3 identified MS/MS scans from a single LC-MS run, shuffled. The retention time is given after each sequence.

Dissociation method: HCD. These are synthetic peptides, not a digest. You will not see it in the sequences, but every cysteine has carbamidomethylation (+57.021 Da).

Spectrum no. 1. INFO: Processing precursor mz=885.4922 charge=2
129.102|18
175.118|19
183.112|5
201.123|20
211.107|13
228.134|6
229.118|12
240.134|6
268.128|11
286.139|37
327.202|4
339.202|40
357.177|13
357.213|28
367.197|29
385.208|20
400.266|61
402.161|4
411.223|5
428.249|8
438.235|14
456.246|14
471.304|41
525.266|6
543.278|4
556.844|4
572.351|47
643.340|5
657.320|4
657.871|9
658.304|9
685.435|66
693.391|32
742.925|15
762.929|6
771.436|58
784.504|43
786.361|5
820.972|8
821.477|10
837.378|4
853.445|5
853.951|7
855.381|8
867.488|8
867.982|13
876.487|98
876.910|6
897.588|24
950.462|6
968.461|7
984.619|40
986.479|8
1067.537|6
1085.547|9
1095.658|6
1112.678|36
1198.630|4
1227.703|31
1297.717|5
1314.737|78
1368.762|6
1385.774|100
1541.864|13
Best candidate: EVGVASDQSLVLTAPKR
Estimated probability: 0.99
Fragment ions: 1385.774 = y13, 876.487 = parent-H2O^2, 1314.737 = y12, 685.435 = y6, 400.266 = y3, 771.436 = y15^2, 572.351 = y5, 784.504 = y7, 471.304 = y4, 984.619 = y9, 286.139 = b3, 1112.678 = y10, 693.391 = y13^2, 1227.703 = y11, 367.197 = b4-H2O, 357.213 = a4, 897.588 = y8, 385.208 = b4, 201.123 = a2, 175.118 = y1, 742.925 = y14^2, 456.246 = b5, 438.235 = b5-H2O, 211.107 = b2-H2O, 1541.864 = y15, 229.118 = b2, 268.128 = b3-H2O, 821.477 = y16^2 13C, 658.304 = b7, 1085.547 = b11, 657.871 = y12^2, 820.972 = y16^2, 428.249 = a5, 855.381 = b9-H2O, 986.479 = b10, 968.461 = b10-H2O, 228.134 = internal GVA, 525.266 = b6-H2O, 762.929 = y15-NH3^2, 1067.537 = b11-H2O, 1095.658 = y10-NH3, 786.361 = b8, 1297.717 = y12-NH3, 543.278 = b6, 402.161 = internal ASDQ, 1198.630 = b12, 556.844 = y10^2, 327.202 = internal VGVA
RT (min): 32.9

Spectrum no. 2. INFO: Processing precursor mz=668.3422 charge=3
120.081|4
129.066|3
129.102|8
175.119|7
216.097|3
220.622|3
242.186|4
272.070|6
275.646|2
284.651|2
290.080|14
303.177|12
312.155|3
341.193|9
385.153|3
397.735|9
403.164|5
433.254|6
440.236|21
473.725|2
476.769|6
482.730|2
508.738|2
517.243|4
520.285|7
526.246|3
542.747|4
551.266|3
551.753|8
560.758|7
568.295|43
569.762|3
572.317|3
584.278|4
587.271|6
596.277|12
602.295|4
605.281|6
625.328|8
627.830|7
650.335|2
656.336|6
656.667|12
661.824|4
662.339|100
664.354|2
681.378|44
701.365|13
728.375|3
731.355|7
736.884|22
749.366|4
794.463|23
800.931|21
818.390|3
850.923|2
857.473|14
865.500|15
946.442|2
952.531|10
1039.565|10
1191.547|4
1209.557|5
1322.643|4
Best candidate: ECLKAFSQSSALIQHQR
Estimated probability: 0.99
Fragment ions: 662.339 = parent-H2O^3, 681.378 = y5, 568.295 = y4, 794.463 = y6, 736.884 = y13^2, 440.236 = y3, 800.931 = y14^2, 865.500 = y7, 857.473 = y15^2, 290.080 = b2, 701.365 = y12^2, 303.177 = y2, 596.277 = b11-H2O^2, 952.531 = y8, 1039.565 = y9, 397.735 = y6^2, 341.193 = y5^2, 625.328 = y16^3, 560.758 = b10-H2O^2, 731.355 = b6-H2O, 627.830 = y11^2, 520.285 = y9^2, 175.119 = y1, 476.769 = y8^2, 605.281 = b11^2, 272.070 = b2-H2O, 433.254 = y7^2, 1209.557 = b11, 403.164 = b3, 602.295 = b5, 120.081 = F immonium, 661.824 = b12^2, 517.243 = b9-H2O^2, 242.186 = internal LK, 1322.643 = b12, 749.366 = b6, 1191.547 = b11-H2O, 551.266 = y4-NH3, 385.153 = b3-H2O, 569.762 = b10^2, 220.622 = y3^2, 818.390 = b7-H2O, 526.246 = b9^2, 216.097 = internal SQ, 728.375 = y13-NH3^2, 664.354 = y5-NH3, 946.442 = b8-H2O, 473.725 = b8-H2O^2, 850.923 = b15^2, 284.651 = y4^2, 482.730 = b8^2
RT (min): 30.0

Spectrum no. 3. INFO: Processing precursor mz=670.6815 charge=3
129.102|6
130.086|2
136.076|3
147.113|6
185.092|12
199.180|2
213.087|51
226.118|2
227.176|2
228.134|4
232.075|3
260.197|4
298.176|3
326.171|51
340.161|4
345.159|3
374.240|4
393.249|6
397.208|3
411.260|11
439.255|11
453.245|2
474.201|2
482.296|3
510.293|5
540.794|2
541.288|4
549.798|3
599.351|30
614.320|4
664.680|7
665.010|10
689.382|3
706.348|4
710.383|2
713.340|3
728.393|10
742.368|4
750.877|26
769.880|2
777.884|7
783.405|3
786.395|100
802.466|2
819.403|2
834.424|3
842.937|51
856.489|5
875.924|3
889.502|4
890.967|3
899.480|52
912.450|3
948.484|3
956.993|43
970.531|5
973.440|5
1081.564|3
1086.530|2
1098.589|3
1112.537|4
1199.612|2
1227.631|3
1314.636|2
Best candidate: PDLIACLEQNKEPQNIK
Estimated probability: 0.99
Fragment ions: 786.395 = y13^2, 899.480 = y15^2, 326.171 = b3, 842.937 = y14^2, 213.087 = b2, 956.993 = y16^2, 599.351 = y5, 750.877 = y12^2, 185.092 = a2, 411.260 = a4, 439.255 = b4, 665.010 = parent-NH3^3, 728.393 = y6, 664.680 = parent-H2O^3, 777.884 = y13-NH3^2, 147.113 = y1, 129.102 = y1-H2O, 510.293 = b5, 970.531 = y8, 856.489 = y7, 541.288 = y9-NH3^2, 374.240 = y3, 614.320 = y10^2, 706.348 = b12^2, 340.161 = internal PQN, 228.134 = internal NI, 260.197 = y2, 742.368 = y12-NH3^2, 1098.589 = y9, 345.159 = internal IAC, 1227.631 = y10, 875.924 = b15^2, 948.484 = y16-NH3^2, 912.450 = b8, 549.798 = y9^2, 482.296 = a5, 783.405 = b7, 298.176 = a3, 834.424 = y14-NH3^2, 232.075 = internal AC, 1081.564 = y9-NH3, 890.967 = y15-NH3^2, 710.383 = y6-H2O, 199.180 = internal LI-CO, 130.086 = y1-NH3, 453.245 = internal PQNI, 226.118 = internal PQ, 227.176 = internal LI, 540.794 = y9-H2O^2, 474.201 = internal ACLE
RT (min): 38.2